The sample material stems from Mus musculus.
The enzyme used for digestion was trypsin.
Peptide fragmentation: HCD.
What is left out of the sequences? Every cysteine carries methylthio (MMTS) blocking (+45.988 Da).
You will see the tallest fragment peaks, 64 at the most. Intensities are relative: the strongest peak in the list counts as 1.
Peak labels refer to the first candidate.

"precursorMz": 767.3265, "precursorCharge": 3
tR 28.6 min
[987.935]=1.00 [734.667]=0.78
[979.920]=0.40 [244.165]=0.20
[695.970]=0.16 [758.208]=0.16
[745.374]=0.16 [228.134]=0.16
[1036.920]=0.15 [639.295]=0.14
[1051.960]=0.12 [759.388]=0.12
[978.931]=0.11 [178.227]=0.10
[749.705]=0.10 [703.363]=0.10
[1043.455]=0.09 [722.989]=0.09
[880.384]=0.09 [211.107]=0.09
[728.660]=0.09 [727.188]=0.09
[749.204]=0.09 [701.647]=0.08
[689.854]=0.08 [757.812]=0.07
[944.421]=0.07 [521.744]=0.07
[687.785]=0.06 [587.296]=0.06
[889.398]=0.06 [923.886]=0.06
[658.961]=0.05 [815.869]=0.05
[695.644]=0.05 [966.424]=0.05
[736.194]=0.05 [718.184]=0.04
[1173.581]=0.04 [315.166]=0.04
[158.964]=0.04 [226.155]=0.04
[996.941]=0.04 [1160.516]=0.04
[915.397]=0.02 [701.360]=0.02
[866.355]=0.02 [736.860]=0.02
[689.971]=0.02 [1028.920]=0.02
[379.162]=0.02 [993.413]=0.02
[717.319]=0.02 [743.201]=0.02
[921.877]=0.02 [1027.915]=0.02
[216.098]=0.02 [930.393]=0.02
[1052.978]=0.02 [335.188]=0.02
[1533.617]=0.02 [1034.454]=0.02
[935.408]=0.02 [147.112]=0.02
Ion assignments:
* 987.935 = y17-H3PO4^2+
* 734.667 = parent-H3PO4^3+
* 979.920 = b17-H3PO4^2+
* 244.165 = y2
* 228.134 = b2
* 1036.920 = y17^2+
* 1051.960 = y18-H3PO4^2+
* 880.384 = y15-H3PO4^2+
* 211.107 = b2-NH3
* 944.421 = y16-H3PO4^2+
* 521.744 = y9-H3PO4^2+
* 815.869 = y14-H3PO4^2+
* 315.166 = b3
* 226.155 = y2-H2O
* 1160.516 = b10
* 915.397 = b16-H3PO4^2+
* 993.413 = y16^2+
* 1027.915 = y17-H2O^2+
* 216.098 = int QS
* 335.188 = y6-H3PO4^2+
* 1533.617 = b13
* 147.112 = y1
Possible identities:
1) VQSQEETRSDEEDRAS(ph)EPK - fairly high, 95%
PTMs: phosphorylation on S16; Elemental formula: C87H143N28O43P; Calculated mass: 2298.9601 Da; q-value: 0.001; Protein match: Zinc finger CCCH domain-containing protein 18 (Zc3h18, Q0P678); Protein positions: 56-74; Organism: Mus musculus; Observed mass: 2298.958 Da